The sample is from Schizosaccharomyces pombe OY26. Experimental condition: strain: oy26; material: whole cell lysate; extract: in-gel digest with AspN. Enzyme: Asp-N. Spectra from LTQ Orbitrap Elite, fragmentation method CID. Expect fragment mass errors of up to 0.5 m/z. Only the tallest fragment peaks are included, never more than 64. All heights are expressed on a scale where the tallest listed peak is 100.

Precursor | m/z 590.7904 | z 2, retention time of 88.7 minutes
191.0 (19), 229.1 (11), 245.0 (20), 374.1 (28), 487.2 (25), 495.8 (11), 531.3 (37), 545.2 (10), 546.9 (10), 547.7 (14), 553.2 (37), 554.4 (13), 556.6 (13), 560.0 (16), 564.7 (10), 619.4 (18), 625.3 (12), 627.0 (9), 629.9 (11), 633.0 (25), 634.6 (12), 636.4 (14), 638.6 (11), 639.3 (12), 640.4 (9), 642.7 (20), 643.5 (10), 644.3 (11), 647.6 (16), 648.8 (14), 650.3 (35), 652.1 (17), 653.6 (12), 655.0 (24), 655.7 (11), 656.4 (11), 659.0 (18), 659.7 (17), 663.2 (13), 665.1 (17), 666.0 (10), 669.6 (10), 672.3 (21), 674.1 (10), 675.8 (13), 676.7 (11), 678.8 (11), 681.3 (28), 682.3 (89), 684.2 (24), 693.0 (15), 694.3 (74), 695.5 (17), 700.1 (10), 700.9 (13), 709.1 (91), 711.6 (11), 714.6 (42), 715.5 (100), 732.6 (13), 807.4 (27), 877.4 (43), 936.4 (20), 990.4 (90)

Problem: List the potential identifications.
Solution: DEELYKVIDG (firm)

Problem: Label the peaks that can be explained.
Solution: b8 (990.4) | y6 (694.3) | b7 (877.4) | b9^2 (553.2) | y5 (531.3) | b5 (650.3) | b3 (374.1) | y7 (807.4) | b4 (487.2) | y8 (936.4) | b2 (245.0) | y2 (191.0) | y6 M+1 (695.5)

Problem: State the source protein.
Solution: Serine--tRNA ligase, cytoplasmic (SPAC29A4.15, O14018), residues 220 to 229.

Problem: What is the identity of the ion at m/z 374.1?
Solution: The signal at m/z 374.1 is annotated b3: the first 3 residues (DEE), charge 1+.

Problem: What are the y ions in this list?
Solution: y2, y5, y6, y7 and y8.

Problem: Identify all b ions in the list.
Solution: b2, b3, b4, b5, b7, b8 and b9.